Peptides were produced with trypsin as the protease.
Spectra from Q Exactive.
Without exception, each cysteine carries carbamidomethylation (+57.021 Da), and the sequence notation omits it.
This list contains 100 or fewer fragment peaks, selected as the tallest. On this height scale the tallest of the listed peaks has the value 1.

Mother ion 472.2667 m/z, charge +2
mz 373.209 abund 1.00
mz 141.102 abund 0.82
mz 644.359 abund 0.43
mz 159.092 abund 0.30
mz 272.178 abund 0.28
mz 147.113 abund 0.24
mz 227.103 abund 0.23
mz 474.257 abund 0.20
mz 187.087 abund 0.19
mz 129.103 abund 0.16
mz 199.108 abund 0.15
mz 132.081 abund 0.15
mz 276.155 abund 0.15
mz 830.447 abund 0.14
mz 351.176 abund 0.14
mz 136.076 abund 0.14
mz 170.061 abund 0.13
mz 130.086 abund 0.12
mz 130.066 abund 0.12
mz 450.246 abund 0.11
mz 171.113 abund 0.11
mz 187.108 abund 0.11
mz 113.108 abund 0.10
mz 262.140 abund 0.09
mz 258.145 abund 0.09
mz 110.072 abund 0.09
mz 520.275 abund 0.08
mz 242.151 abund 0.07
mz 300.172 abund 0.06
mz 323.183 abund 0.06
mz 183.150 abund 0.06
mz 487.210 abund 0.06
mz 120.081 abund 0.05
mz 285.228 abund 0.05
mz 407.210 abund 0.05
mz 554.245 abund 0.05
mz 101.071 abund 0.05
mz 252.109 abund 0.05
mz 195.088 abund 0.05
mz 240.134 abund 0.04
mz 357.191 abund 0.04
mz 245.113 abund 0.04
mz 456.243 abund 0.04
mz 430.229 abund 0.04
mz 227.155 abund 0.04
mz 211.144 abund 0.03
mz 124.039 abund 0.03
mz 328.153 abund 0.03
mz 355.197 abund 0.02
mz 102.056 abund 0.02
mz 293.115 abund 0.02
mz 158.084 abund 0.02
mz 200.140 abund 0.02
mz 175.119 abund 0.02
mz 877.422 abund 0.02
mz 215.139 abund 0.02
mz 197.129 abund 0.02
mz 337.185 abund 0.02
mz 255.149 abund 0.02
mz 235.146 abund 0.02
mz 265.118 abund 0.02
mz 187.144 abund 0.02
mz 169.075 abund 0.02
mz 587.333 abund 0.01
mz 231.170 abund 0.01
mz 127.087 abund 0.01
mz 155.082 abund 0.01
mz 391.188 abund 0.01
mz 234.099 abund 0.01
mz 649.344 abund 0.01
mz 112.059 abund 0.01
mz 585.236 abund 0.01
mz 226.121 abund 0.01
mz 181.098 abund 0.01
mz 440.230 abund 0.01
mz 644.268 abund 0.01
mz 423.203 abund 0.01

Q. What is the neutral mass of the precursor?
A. Take the m/z, subtract 1.00728, multiply what remains by 2, and you get 942.519 Da.

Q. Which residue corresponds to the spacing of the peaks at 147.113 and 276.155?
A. The gap amounts to 129.042; the matching residue is glutamate (E) at residue mass 129.043.

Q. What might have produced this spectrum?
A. {"LWGITPEK": 0.99}

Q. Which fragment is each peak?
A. 147.113 (y1), 276.155 (y2), 373.209 (y3), 474.257 (y4), 644.359 (y6), 830.447 (y7), 300.172 (b2), 357.191 (b3), 129.103 (y1-H2O), 130.086 (y1-NH3), 258.145 (y2-H2O), 355.197 (y3-H2O), 456.243 (y4-H2O), 407.210 (y7-NH3++), 272.178 (a2), 171.113 (int GI), 181.098 (int TP-H2O), 187.144 (int IT-CO), 197.129 (int IT-H2O), 199.108 (int TP), 215.139 (int IT), 227.103 (int PE), 328.153 (int TPE), 102.056 (immonium E), 159.092 (immonium W)
Further peaks fit a co-eluting peptide: HGGVVAQLVYEDK [z=3] - 195.088 (b2), 252.109 (b3), 262.140 (y2), 351.176 (b4), 450.246 (b5), 554.245 (y4), 649.344 (b7)